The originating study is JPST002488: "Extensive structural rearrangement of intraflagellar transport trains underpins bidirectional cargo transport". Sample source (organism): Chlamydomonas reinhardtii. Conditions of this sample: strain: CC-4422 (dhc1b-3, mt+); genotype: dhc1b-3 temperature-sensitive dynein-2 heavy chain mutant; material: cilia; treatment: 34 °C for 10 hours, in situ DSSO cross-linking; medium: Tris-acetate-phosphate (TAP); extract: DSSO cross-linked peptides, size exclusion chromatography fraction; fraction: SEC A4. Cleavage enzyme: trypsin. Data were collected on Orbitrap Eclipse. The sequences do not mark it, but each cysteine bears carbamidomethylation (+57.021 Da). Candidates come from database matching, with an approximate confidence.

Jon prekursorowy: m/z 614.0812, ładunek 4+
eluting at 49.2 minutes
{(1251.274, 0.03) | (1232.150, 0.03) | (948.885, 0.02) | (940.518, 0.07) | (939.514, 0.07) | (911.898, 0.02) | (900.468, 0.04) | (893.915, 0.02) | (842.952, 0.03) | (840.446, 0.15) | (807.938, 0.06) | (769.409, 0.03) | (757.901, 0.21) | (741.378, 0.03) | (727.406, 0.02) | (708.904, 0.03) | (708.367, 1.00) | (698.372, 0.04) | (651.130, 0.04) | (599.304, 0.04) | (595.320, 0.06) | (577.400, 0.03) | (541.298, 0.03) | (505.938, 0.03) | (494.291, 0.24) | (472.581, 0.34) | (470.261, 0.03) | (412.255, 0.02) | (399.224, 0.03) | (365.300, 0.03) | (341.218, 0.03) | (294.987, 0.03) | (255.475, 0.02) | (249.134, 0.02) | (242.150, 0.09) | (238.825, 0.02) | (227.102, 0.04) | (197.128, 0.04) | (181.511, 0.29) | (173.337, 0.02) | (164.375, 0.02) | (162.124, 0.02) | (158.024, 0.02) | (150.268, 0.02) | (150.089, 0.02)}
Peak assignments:
y8 2+ 494.291
y10 2+ +SD 595.320
y12 2+ +PE 708.367
y12 3+ 472.581
y13 2+ +V 757.901
y15 2+ +AV 842.952
y16 2+ +D 900.468
b3 +AAV 242.150
b4 +V 341.218
b5 +A 412.255
b6 +E 541.298
b8 +LD 769.409
b9 +A 840.446
b10 +V 939.514
internal VP 197.128
internal PE 227.102
internal VVAE 399.224
b10 M+1 940.518
Proposed sequence: AAVVAELDAVVPESDPFREALVR
Match confidence: 99%
Modified residues: none; Molecular formula: C109H177N29O35; Calculated mass: 2452.2962 Da; Bond coverage: 11 of 22; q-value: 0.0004; Precursor neutral mass: 2452.296 Da; Order not shown by the fragments: A1-V3, P12-E13, S14-D15, P16-R23